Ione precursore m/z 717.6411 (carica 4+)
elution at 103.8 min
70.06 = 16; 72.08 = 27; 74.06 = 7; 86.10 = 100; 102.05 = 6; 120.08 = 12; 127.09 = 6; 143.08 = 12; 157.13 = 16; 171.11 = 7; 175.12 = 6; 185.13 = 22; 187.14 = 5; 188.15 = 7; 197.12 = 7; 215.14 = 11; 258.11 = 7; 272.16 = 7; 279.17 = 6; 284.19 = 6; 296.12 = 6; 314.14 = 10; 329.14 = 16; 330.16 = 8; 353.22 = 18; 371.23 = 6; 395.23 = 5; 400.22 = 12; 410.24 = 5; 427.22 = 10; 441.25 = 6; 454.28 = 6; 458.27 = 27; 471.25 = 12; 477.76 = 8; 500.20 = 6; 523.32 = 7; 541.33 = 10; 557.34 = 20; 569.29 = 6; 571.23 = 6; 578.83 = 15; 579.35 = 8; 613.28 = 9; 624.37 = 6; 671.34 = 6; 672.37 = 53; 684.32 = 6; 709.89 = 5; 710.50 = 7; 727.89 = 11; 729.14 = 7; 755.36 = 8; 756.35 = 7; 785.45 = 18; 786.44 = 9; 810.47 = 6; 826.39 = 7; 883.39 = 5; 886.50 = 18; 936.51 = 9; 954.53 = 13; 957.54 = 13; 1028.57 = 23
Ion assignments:
- 175.12: y1 +R
- 458.27: y4 +PVS
- 557.34: y5 +V
- 279.17: y5^2
- 672.37: y6 +D
- 785.45: y7 +I
- 886.50: y8 +T
- 957.54: y9 +A
- 1028.57: y10 +A
- 727.89: y14^2
- 185.13: b2 +LA
- 272.16: b3 +S
- 371.23: b4 +V
- 541.33: b6 +GI
- 441.25: y4-NH3
- 353.22: b4-H2O
- 410.24: b5-H2O
- 523.32: b6-H2O
- 624.37: b7-H2O
- 810.47: b9-H2O
- 954.53: b11-H2O
- 157.13: a2
- 143.08: int. AA
- 171.11: int. GI
- 187.14: int. IT-CO
- 215.14: int. IT
- 330.16: int. SEI
- 427.22: int. PSEI
- 569.29: int. PSEIAA
- 70.06: imm(P)
- 72.08: imm(V)
- 86.10: imm(L/I)
First choice: LASVGITSVSGLAAADPSEIAATIDVPVSR 90%
Molecular formula: C124H211N33O44
Mass error: +2.3 ppm
Bond coverage: 13 of 29
Protein: Poly(3-hydroxyalkanoate) polymerase subunit PhaC (phaC, I3R9Z4)
Position in protein: 450-479
Stretches of unproven order: L1-A2, G5-I6, T7-D16, P17-I20, P27-S29

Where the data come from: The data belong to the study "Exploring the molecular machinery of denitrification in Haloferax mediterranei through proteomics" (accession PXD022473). The sample analysed here came from Haloferax mediterranei ATCC 33500. Sample details: strain: R-4 (ATCC 33500); material: membrane fraction (detergent micelles); genotype: wild type; treatment: anaerobic with 50 mM nitrate (denitrifying); time: 6 days anaerobic incubation; medium: 20% salt water with 0.5% yeast extract; extract: Triton X-100 solubilised membrane proteins; method: reversed-phase peptide LC, positive ESI QTOF, Auto MS/MS. The protein sample was treated with trypsin for digestion. Fragmentation mode: CID.